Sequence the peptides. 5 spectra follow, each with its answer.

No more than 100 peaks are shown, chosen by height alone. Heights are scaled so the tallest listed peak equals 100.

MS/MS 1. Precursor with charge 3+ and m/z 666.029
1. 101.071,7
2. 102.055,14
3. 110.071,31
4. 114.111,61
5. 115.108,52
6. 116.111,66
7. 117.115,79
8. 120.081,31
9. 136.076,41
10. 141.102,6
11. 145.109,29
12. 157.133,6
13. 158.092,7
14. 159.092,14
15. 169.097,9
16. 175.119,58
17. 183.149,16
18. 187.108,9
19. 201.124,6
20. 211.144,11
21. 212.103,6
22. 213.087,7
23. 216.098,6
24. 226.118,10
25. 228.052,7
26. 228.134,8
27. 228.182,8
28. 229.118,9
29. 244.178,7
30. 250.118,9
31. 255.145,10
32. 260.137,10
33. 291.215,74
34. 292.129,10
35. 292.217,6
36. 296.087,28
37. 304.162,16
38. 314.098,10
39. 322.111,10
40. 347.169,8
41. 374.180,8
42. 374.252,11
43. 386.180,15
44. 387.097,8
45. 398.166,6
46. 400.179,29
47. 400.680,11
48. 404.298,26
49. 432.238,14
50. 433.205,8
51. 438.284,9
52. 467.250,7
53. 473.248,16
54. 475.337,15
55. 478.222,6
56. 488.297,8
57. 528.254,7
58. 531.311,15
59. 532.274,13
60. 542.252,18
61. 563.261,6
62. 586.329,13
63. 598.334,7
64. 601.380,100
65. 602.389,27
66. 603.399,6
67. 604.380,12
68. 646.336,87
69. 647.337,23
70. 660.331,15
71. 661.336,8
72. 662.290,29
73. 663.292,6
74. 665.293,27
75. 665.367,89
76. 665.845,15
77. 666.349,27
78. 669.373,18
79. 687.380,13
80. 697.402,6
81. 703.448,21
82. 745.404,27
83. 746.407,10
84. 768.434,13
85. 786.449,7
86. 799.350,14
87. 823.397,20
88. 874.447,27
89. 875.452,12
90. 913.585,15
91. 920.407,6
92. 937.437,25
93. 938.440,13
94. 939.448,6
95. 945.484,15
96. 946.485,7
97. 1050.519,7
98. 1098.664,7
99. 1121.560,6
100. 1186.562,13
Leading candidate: (+144.10)-SDWEHVGQPIVEALK(+144.10) (99%)
Fragment matches:
m/z 117.115: reporter
m/z 291.215: y1
m/z 116.111: reporter
m/z 114.111: reporter
m/z 115.108: reporter
m/z 110.071: imm H
m/z 400.179: b5^2+
m/z 662.290: b4
m/z 145.109: intact tag
m/z 404.298: y2
m/z 937.437: b7-18
m/z 703.448: y5
m/z 542.252: b8^2+
m/z 475.337: y3
m/z 913.585: y7
m/z 159.092: imm W
m/z 102.055: imm E
m/z 799.350: b5
m/z 938.440: b7-18 iso1
m/z 604.380: y4
m/z 400.680: b5^2+ iso1
m/z 347.169: b2
m/z 101.071: imm Q
m/z 1098.664: y9
m/z 939.448: b7-18 iso2
m/z 663.292: b4 iso1
m/z 292.217: y1 iso1
m/z 478.222: b7^2+

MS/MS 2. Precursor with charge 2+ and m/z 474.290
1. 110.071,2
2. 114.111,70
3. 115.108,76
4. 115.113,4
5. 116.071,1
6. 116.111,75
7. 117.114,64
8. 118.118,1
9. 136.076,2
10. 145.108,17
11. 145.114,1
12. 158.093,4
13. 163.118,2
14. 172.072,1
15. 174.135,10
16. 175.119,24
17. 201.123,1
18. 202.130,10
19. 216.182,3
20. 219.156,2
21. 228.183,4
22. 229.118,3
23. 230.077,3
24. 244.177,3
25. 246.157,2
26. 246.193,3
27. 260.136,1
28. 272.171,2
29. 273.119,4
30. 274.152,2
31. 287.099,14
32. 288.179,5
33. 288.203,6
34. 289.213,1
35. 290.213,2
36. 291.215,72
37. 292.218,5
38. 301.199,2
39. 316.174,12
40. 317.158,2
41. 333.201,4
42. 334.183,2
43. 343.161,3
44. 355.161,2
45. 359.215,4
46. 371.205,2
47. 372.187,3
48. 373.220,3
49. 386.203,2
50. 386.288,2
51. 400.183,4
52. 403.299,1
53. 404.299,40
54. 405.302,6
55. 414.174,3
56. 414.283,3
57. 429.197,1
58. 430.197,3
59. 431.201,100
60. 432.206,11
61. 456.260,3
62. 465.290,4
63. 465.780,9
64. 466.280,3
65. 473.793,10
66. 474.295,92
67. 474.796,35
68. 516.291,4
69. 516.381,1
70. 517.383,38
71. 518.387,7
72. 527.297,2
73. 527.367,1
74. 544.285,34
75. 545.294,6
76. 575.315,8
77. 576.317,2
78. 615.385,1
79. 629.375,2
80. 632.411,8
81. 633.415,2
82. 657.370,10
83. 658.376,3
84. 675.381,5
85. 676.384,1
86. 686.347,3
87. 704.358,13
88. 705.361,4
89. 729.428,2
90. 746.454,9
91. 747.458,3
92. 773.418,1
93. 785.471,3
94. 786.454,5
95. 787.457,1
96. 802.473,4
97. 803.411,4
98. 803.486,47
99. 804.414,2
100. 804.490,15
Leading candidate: (+144.10)-GGGDILK(+144.10) (98%)
Fragment matches:
m/z 431.201: b4
m/z 474.295: parent^2+
m/z 115.108: reporter
m/z 116.111: reporter
m/z 291.215: y1
m/z 114.111: reporter
m/z 117.114: reporter
m/z 404.299: y2
m/z 517.383: y3
m/z 474.796: parent^2+ iso1
m/z 544.285: b5
m/z 145.108: intact tag
m/z 316.174: b3
m/z 432.206: b4 iso1
m/z 202.130: b1
m/z 174.135: a1
m/z 657.370: b6
m/z 746.454: y6
m/z 465.780: parent-17^2+
m/z 632.411: y4
m/z 518.387: y3 iso1
m/z 405.302: y2 iso1
m/z 292.218: y1 iso1
m/z 288.179: a3
m/z 516.291: a5
m/z 115.113: reporter
m/z 465.290: parent-18^2+
m/z 229.118: internal DI
m/z 466.280: parent-17^2+ iso1
m/z 230.077: internal GGD
m/z 343.161: internal GGDI
m/z 747.458: y6 iso1
m/z 658.376: b6 iso1
m/z 629.375: a6
m/z 729.428: y6-17
m/z 633.415: y4 iso1
m/z 386.288: y2-18
m/z 201.123: internal DI-28
m/z 118.118: reporter iso1
m/z 615.385: y4-17

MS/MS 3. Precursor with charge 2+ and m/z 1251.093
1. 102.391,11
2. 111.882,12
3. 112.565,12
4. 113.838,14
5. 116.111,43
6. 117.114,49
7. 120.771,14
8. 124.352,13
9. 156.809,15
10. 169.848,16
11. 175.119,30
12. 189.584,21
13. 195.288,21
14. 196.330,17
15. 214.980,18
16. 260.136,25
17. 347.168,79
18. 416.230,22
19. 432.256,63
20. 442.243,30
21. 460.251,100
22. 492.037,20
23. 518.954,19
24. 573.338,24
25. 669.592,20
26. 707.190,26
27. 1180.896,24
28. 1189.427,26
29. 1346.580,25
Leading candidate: (+144.10)-DSILQPVEEPMSYGNIMYDR (90%)
Fragment matches:
m/z 460.251: b3
m/z 347.168: b2
m/z 432.256: a3
m/z 117.114: reporter
m/z 116.111: reporter
m/z 442.243: b3-18
m/z 175.119: y1
m/z 1346.580: y11
m/z 260.136: b1
m/z 573.338: b4

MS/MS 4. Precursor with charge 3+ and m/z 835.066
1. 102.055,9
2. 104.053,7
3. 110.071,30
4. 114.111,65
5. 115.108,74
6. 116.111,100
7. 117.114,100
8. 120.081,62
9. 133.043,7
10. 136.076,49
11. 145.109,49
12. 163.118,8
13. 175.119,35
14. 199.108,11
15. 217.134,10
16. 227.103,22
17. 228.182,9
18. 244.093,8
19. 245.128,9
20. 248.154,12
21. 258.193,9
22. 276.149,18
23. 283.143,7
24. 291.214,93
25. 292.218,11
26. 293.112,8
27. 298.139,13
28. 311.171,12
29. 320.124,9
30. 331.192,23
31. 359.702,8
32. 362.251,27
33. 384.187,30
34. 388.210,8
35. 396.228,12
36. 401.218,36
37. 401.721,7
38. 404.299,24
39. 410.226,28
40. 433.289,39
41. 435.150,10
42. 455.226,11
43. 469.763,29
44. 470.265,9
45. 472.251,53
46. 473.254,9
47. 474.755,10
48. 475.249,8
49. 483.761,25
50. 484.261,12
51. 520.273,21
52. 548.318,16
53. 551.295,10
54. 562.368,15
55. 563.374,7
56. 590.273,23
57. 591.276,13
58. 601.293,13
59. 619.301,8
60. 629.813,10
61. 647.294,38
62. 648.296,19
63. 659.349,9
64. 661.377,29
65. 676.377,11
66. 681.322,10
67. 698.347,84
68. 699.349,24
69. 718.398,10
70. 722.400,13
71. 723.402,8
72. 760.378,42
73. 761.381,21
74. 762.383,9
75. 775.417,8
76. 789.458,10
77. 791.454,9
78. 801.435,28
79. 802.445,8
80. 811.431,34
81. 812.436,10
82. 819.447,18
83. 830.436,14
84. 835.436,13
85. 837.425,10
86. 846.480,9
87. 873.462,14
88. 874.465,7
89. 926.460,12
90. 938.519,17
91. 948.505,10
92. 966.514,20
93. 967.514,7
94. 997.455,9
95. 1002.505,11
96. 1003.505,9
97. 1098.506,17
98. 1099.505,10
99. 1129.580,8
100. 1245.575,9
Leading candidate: (+144.10)-K(+144.10)EDGTFYEFGDDIPEAPER (99%)
Fragment matches:
m/z 116.111: reporter
m/z 117.114: reporter
m/z 698.347: y6
m/z 115.108: reporter
m/z 114.111: reporter
m/z 120.081: imm F
m/z 472.251: y4
m/z 136.076: imm Y
m/z 145.109: intact tag
m/z 401.218: y3
m/z 175.119: y1
m/z 811.431: y7
m/z 384.187: y3-17
m/z 661.377: b3
m/z 801.435: b5-18
m/z 410.226: b5^2+
m/z 483.761: b6^2+
m/z 699.349: y6 iso1
m/z 331.192: b3^2+
m/z 227.103: internal PE
m/z 966.514: b6
m/z 819.447: b5
m/z 1098.506: y10
m/z 938.519: a6
m/z 298.139: internal PEA
m/z 601.293: y5
m/z 926.460: y8
m/z 484.261: b6^2+ iso1
m/z 455.226: y4-17
m/z 199.108: internal PE-28
m/z 812.436: y7 iso1
m/z 629.813: b8^2+
m/z 948.505: b6-18
m/z 474.755: b6-18^2+
m/z 681.322: y6-17
m/z 435.150: internal FGDD
m/z 1099.505: y10 iso1
m/z 718.398: b4
m/z 473.254: y4 iso1
m/z 320.124: internal FGD
m/z 791.454: a5
m/z 1245.575: y11
m/z 102.055: imm E
m/z 1129.580: b7
m/z 359.702: b4^2+
m/z 802.445: b5-18 iso1
m/z 293.112: internal YE
m/z 475.249: b6-17^2+
m/z 967.514: b6 iso1

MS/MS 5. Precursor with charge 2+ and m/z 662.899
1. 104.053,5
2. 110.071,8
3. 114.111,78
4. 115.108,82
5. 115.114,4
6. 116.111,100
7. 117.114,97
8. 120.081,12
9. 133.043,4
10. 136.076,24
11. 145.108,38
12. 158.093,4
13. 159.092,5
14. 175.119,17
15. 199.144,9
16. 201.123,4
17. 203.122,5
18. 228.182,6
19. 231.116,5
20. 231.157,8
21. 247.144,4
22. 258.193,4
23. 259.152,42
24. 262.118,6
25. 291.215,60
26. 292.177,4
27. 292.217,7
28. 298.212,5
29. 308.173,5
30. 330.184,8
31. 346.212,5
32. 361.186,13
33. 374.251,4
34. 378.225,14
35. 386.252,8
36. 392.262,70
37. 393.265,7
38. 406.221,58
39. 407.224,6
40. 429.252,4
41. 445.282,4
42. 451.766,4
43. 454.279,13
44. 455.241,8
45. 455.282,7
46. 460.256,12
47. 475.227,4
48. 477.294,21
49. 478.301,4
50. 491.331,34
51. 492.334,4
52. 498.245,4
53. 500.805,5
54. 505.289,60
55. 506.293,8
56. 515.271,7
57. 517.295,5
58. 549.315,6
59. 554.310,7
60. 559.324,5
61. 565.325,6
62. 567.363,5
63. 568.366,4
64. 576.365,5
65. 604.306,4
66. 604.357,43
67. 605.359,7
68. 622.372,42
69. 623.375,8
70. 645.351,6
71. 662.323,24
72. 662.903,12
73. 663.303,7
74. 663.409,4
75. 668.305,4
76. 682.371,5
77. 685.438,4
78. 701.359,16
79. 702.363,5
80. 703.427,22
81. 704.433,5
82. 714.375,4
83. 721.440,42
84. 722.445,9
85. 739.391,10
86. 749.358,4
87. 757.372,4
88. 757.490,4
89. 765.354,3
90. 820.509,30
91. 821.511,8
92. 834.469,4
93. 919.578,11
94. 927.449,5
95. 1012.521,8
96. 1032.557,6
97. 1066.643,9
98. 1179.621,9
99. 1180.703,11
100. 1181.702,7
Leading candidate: (+144.10)-NFVVVMVTK(+144.10) (99%)
Fragment matches:
m/z 116.111: reporter
m/z 117.114: reporter
m/z 115.108: reporter
m/z 114.111: reporter
m/z 392.262: y2
m/z 505.289: b3
m/z 291.215: y1
m/z 406.221: b2
m/z 604.357: b4
m/z 259.152: b1
m/z 721.440: y5
m/z 622.372: y4
m/z 145.108: intact tag
m/z 491.331: y3
m/z 820.509: y6
m/z 703.427: b5
m/z 477.294: a3
m/z 378.225: a2
m/z 120.081: imm F
m/z 662.903: parent^2+
m/z 919.578: y7
m/z 199.144: internal VV
m/z 722.445: y5 iso1
m/z 1066.643: y8
m/z 623.375: y4 iso1
m/z 821.511: y6 iso1
m/z 231.157: a1
m/z 330.184: internal VVM
m/z 506.293: b3 iso1
m/z 292.217: y1 iso1
m/z 605.359: b4 iso1
m/z 393.265: y2 iso1
m/z 407.224: b2 iso1
m/z 231.116: internal VM
m/z 346.212: internal FVV
m/z 104.053: imm M
m/z 298.212: internal VVV
m/z 203.122: internal VM-28
m/z 576.365: a4
m/z 704.433: b5 iso1
m/z 374.251: y2-18
m/z 834.469: b6
m/z 445.282: internal FVVV
m/z 663.409: parent^2+ iso1
m/z 115.114: reporter
m/z 201.123: internal VT
m/z 247.144: internal FV
m/z 478.301: a3 iso1
m/z 492.334: y3 iso1
m/z 429.252: internal VVVM

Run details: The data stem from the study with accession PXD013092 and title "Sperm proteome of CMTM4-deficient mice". The sample analysed here came from Mus musculus. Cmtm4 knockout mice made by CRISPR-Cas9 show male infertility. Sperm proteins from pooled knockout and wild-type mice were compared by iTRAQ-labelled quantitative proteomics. Digested with trypsin. The instrument in this experiment was Q Exactive.